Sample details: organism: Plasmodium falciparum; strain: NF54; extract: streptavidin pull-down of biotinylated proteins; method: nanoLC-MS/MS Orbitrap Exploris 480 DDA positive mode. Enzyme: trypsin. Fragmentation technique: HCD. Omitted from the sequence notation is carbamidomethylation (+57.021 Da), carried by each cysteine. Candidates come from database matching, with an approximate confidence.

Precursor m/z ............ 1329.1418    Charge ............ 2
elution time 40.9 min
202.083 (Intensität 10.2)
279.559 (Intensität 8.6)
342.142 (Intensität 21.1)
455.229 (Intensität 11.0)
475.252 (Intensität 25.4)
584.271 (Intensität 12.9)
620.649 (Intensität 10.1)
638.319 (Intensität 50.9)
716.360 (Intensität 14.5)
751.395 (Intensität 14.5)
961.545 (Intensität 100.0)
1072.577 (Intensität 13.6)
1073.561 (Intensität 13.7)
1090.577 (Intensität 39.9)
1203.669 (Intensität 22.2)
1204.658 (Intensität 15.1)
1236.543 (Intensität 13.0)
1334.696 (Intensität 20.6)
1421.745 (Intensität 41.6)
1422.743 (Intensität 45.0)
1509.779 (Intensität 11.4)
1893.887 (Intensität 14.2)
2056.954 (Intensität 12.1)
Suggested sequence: NSGTIEYDENLSMIEPLIYNDVK 90%
Formula: C116H181N27O42S
Calculated monoisotopic mass: 2656.2578 Da
Mass error: +4.2 ppm
Share of listed intensity explained: 87%
Bonds covered: 9 of 22
Residues whose order the peaks leave open: N1-S2, G3-L11, P16-L17, N20-K23
Identified fragments:
202.083 (Intensität 10.2) [b2]
279.559 (Intensität 8.6) [?]
342.142 (Intensität 21.1) [b4-H2O]
455.229 (Intensität 11.0) [b5-H2O]
475.252 (Intensität 25.4) [y4]
584.271 (Intensität 12.9) [b6-H2O]
620.649 (Intensität 10.1) [?]
638.319 (Intensität 50.9) [y5]
716.360 (Intensität 14.5) [PLIYND internal]
751.395 (Intensität 14.5) [y6]
961.545 (Intensität 100.0) [y8]
1072.577 (Intensität 13.6) [y9-H2O]
1073.561 (Intensität 13.7) [y9-NH3]
1090.577 (Intensität 39.9) [y9]
1203.669 (Intensität 22.2) [y10]
1204.658 (Intensität 15.1) [?]
1236.543 (Intensität 13.0) [b11]
1334.696 (Intensität 20.6) [y11]
1421.745 (Intensität 41.6) [y12]
1422.743 (Intensität 45.0) [y12 isotope]
1509.779 (Intensität 11.4) [?]
1893.887 (Intensität 14.2) [?]
2056.954 (Intensität 12.1) [?]